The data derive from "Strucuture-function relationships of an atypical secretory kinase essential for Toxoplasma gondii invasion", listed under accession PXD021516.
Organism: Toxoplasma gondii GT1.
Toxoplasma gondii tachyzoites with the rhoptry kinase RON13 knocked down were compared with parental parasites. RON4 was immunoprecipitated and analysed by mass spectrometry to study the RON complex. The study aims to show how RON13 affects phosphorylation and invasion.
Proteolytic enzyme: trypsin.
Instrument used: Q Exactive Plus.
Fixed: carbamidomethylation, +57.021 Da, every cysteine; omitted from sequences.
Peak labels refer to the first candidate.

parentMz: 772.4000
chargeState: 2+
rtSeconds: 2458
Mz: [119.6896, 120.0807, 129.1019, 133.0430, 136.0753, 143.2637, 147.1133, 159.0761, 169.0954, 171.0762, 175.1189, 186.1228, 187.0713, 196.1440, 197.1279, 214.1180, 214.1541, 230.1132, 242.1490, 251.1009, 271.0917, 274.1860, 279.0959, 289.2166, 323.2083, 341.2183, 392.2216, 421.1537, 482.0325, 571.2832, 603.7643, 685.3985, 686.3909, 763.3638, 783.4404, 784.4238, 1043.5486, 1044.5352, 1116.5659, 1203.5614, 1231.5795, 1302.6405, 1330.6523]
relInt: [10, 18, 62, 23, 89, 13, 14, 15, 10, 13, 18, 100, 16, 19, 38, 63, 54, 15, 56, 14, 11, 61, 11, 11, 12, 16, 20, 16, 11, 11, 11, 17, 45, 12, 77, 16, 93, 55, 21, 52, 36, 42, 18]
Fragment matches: y1 +R at 175.1189, y2 +V at 274.1860, y6 at 686.3909, y7 +P at 783.4404, y7(2+) at 392.2216, y9 +PY at 1043.5486, y10 +C at 1203.5614, y11 +V at 1302.6405, b2 +QI at 242.1490, b3 +V at 341.2183, b3-18 at 323.2083, a2 at 214.1541, int(CPY) at 421.1537, immonium C(cam) at 133.0430, immonium Y at 136.0753
Assignment: QIVCPYPPLSDVR [99%]
Chemical formula: C69H110N18O20S | Theoretical neutral mass: 1542.7864 Da | Explained intensity: 51% | Cleavages seen: 7 of 12 | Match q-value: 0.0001 | Source protein: Methionine aminopeptidase 2 (TGGT1_305460, S7UI71) | Organism: Toxoplasma gondii